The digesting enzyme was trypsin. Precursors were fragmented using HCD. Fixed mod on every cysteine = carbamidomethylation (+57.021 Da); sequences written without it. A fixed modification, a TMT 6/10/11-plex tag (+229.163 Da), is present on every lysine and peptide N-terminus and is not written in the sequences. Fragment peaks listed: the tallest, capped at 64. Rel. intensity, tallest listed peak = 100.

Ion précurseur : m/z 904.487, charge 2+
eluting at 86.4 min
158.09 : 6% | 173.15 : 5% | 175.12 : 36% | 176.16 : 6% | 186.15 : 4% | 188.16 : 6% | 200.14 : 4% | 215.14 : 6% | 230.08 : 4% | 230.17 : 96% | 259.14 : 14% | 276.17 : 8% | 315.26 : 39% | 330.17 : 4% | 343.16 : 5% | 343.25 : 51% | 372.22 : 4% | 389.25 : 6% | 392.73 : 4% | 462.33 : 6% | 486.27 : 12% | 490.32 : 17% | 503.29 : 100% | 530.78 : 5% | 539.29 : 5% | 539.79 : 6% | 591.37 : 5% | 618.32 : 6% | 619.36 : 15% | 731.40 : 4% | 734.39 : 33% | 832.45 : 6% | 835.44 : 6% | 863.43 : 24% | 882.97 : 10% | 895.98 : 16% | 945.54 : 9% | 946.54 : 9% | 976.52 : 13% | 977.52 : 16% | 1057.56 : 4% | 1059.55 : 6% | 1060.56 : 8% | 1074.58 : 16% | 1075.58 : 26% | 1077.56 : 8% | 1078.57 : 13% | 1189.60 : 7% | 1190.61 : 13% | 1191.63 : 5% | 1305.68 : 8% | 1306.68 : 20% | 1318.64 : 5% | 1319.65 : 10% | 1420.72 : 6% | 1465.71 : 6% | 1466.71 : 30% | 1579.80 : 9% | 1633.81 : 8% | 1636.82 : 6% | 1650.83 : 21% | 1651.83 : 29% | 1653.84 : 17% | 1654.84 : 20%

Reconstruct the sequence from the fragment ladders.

Given a precursor m/z of 904.487 and a charge of 2+, the neutral mass equals 1806.959 Da.

y series, C-terminal end first, starting from the mass of water plus a proton (19.018):
y1 175.12: +156.10 = R
y2 276.17: +101.05 = T
y3 389.25: +113.08 = L/I
y4 503.29: +114.04 = N
y5 618.32: +115.03 = D
y6 731.40: +113.08 = L/I
y7 832.45: +101.05 = T
y8 945.54: +113.09 = L/I
y9 1074.58: +129.04 = E
y10 1189.60: +115.02 = D
y11 1318.64: +129.04 = E
y12 1465.71: +147.07 = F
How far from the last y ion to MH+? 342.26 = L/I with the terminal +229.16

b-ion ladder, read starting at the N-terminus, from a single proton (1.007):
b1 343.25: +342.24 = L/I with the terminal +229.16
b2 490.32: +147.07 = F
b3 619.36: +129.04 = E
b4 734.39: +115.03 = D
b5 863.43: +129.04 = E
b6 976.52: +113.09 = L/I
b7 1077.56: +101.04 = T
b9 1305.68: +228.12 = maybe D + L/I, or E + V; order not shown

The peptide matched here is LFEDELTLDNLTR; its mass is calculated as 1806.957 Da. The masses do not tell L from I, so that choice is not read from the ladders.

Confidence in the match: 0.99
Assigned peaks: 503.29: y4 | 230.17: cleaved tag | 343.25: b1 | 315.26: a1 | 175.12: y1 | 734.39: b4 | 863.43: b5 | 490.32: b2 | 977.52: b6 isotope | 1074.58: y9 | 619.36: b3 | 259.14: y2-17 | 976.52: b6 | 486.27: y4-17 | 946.54: y8 isotope | 945.54: y8 | 1305.68: b9 | 1077.56: b7 | 276.17: y2 | 1189.60: y10 | 462.33: a2 | 158.09: y1-17 | 618.32: y5 | 389.25: y3 | 215.14: LT internal | 832.45: y7 | 1465.71: y12 | 1059.55: b7-18 | 835.44: a5 | 591.37: a3 | 1318.64: y11 | 343.16: LDN internal | 330.17: TLD internal | 372.22: y3-17 | 731.40: y6 | 230.08: DN internal